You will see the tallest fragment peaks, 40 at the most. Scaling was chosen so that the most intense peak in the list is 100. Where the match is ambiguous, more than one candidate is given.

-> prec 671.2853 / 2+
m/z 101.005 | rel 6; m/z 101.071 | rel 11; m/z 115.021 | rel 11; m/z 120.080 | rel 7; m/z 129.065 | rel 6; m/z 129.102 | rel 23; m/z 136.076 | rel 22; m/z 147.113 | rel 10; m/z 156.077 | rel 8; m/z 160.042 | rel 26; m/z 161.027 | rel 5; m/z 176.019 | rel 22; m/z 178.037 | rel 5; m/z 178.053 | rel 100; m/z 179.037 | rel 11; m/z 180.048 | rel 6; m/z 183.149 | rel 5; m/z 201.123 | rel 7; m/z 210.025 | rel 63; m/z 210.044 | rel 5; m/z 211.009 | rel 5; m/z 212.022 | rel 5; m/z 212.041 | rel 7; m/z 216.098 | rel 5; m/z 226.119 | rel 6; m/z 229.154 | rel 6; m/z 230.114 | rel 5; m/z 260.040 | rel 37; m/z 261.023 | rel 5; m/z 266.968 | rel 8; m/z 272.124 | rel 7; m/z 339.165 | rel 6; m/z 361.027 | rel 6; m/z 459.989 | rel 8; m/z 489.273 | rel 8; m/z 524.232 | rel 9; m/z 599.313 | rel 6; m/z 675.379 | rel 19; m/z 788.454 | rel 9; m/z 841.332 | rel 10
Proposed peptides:
- DGVTQAMDDFDK: 0.90
PTMs: none
Calculated mass: 1340.5554 Da
Explained intensity: 15%
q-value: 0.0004
From protein: Ciliary microtubule inner protein 2A (Cimip2a, Q9D4K5)
Position in protein: 238-249
Species: Mus musculus
Neutral mass: 1340.556 Da
Residues the ladder does not order: D1-V3, T4-Q5, A6-D8, D9-D11
Identified fragments: y1 = 147.113, y4 = 524.232, y7 = 841.332, b3 = 272.124, y1-H2O = 129.102, immonium Q = 101.071, immonium F = 120.080

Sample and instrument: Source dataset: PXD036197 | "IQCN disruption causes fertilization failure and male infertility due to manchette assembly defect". Origin (species): Mus musculus. Sample conditions: strain: C57BL/6J; material: testis; time: 8 weeks of age; extract: calmodulin immunoprecipitation eluate. Proteins were subjected to digestion with trypsin. Instrument used: Q Exactive HF. Fragment peaks have been charge-reduced to 1+ wherever their charge could be determined.